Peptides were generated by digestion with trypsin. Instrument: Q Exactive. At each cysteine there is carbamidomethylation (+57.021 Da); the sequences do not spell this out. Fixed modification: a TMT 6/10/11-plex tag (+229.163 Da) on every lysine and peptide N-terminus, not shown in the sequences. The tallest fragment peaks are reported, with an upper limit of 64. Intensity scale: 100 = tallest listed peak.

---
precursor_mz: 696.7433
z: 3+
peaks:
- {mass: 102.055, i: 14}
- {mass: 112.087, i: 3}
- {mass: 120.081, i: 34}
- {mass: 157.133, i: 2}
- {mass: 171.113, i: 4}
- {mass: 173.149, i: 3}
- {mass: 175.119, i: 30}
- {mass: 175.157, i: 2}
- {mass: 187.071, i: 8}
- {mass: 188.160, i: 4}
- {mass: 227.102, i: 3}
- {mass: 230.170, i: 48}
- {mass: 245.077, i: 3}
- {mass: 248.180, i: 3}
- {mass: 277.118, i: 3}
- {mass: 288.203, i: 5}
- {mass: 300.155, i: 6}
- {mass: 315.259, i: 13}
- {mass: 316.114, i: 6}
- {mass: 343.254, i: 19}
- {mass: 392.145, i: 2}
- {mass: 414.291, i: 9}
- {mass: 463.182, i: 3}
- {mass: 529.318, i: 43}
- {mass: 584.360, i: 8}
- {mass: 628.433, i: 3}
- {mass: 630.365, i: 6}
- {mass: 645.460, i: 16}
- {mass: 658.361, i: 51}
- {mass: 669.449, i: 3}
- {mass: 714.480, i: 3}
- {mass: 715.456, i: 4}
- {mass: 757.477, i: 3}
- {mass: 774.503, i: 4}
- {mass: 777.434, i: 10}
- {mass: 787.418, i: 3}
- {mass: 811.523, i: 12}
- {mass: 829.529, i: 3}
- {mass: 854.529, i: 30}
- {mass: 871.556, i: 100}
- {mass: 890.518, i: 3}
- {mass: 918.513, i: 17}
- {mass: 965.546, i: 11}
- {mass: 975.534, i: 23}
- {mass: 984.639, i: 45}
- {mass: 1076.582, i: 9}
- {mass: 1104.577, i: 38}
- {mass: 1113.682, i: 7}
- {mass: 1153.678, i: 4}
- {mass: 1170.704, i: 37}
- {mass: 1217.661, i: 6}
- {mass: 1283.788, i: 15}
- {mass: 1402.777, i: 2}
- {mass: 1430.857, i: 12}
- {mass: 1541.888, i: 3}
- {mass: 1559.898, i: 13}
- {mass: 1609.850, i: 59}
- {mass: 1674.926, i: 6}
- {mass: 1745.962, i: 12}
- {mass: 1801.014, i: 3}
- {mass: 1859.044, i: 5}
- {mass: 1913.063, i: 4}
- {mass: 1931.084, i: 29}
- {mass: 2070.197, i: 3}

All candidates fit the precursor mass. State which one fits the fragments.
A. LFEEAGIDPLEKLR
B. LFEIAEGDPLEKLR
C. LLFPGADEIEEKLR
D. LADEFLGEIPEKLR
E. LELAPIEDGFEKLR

It is D, LADEFLGEIPEKLR. How many b and y ions match? 9 for A, 9 for B, 8 for C, 22 for D and 7 for E.

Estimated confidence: 0.99
Fragment assignments: 102.055 immonium E; 112.087 immonium R-NH3; 120.081 immonium F; 171.113 internal LG; 175.119 y1; 187.071 internal AD; 227.102 internal PE; 230.170 tag ion; 245.077 internal DE; 277.118 internal EF; 288.203 y2; 300.155 internal LGE; 315.259 a1; 316.114 internal ADE; 343.254 b1; 392.145 internal DEF; 414.291 b2; 463.182 internal ADEF; 529.318 b3; 584.360 internal PEK; 628.433 y3-NH3; 630.365 a4; 645.460 y3; 658.361 b4; 757.477 y4-NH3; 774.503 y4; 787.418 b5-H2O; 854.529 y5-NH3; 871.556 y5; 890.518 a6; 918.513 b6; 975.534 b7; 984.639 y6; 1076.582 a8; 1104.577 b8; 1113.682 y7; 1153.678 y8-NH3; 1170.704 y8; 1217.661 b9; 1283.788 y9; 1430.857 y10; 1541.888 y11-H2O; 1559.898 y11; 1674.926 y12; 1745.962 y13; 1801.014 b12